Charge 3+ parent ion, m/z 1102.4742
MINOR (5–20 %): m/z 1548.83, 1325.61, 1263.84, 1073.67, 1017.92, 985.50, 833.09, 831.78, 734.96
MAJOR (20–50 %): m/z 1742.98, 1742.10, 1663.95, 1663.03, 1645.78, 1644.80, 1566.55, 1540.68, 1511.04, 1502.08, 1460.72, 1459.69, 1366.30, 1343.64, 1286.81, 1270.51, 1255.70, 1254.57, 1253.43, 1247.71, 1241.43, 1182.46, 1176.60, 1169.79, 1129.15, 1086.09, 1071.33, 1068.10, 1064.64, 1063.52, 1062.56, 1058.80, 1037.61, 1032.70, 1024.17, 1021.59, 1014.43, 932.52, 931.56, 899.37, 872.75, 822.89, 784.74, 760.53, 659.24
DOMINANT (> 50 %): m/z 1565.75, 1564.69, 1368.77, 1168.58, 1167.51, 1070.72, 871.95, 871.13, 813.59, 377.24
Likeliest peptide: (+229.16)-FPGQTGNTSGSGNNLPVNS(+79.97)PGDNGDDDLYS 65%; alternatively (+229.16)-FPGQTGNTS(+79.97)GSGNNLPVNSPGDNGDDDLYS 10%; alternatively (+229.16)-FPGQTGNTSGS(+79.97)GNNLPVNSPGDNGDDDLYS 10%
Localization is not certain.
Fragment assignments for the leading candidate:
1167.51	y11
377.24	b1
871.13	b16-H2O 2+
1168.58	y11 M+1
1644.80	y15
760.53	b5
1645.78	y15 M+1
1032.70	b8
1176.60	b10
1241.43	b24-H3PO4 2+
931.56	b7
831.78	b15 2+
1263.84	b11
1548.83	b14

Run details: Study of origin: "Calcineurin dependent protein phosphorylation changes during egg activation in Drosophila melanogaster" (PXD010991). The sample was taken from Drosophila melanogaster. For digestion, trypsin was used. Note that the instrument was Orbitrap Fusion. MS2 resolution: low (0.5 m/z tolerance).